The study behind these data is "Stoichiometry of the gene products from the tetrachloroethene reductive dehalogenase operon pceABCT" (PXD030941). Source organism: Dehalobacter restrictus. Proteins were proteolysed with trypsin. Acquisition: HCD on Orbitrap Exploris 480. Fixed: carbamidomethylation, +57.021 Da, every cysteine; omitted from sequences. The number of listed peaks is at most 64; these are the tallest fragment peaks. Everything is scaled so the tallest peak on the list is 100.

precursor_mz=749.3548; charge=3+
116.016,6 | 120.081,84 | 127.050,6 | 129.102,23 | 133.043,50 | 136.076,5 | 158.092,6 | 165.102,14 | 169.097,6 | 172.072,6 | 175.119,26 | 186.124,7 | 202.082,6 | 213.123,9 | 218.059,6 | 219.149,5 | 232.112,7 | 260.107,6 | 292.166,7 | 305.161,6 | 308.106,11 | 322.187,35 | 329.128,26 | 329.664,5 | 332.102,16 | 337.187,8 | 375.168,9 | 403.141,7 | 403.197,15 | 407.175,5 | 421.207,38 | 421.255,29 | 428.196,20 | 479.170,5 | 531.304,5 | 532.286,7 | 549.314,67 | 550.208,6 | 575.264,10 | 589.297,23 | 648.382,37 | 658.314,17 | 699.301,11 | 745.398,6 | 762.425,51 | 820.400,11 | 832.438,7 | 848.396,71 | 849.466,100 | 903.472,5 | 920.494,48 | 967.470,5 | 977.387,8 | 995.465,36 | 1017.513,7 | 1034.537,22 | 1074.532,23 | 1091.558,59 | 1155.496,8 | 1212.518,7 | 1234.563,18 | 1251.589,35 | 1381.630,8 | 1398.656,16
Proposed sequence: KYEPACVFCGNASNVQVFR (firm, 99%)
Mods: only the fixed ones
Chemical formula: C98H148N28O29S2
Mass error: +0.8 ppm
Share of listed intensity explained: 83%
Bond coverage: 16 of 18
From protein: AbrB/MazE/SpoVT family DNA-binding domain-containing protein (GQ588_00875, A0A857DGF9)
Protein positions: 47-65
Fragment matches: 120.081 = imm(F), 848.396 = b7, 549.314 = y4, 1091.558 = y10, 762.425 = y6, 133.043 = imm(C(cam)), 920.494 = y8, 421.207 = b3, 648.382 = y5, 995.465 = b8, 1251.589 = y11, 322.187 = y2, 421.255 = y3, 329.128 = int(PAC), 175.119 = y1, 589.297 = b5, 1074.532 = y10-NH3, 1034.537 = y9, 428.196 = int(PACV), 1234.563 = y11-NH3, 1398.656 = y12, 332.102 = int(CGN), 403.197 = b3-H2O, 820.400 = a7, 699.301 = b12^2+, 308.106 = int(FC), 575.264 = int(PACVF), 375.168 = b6^2+, 1155.496 = b9, 1381.630 = y12-NH3, 532.286 = y4-NH3, 232.112 = int(CV-CO), 292.166 = b2, 1212.518 = b10, 1017.513 = y9-NH3, 403.141 = int(CGNA), 832.438 = y7-NH3, 158.092 = y1-NH3, 305.161 = y2-NH3, 172.072 = int(GN), 260.107 = int(CV), 218.059 = int(CG), 202.082 = int(SN), 169.097 = int(PA), 745.398 = y6-NH3, 407.175 = int(CVF), 136.076 = imm(Y), 967.470 = a8, 903.472 = y8-NH3, 479.170 = int(FCGN), 531.304 = y4-H2O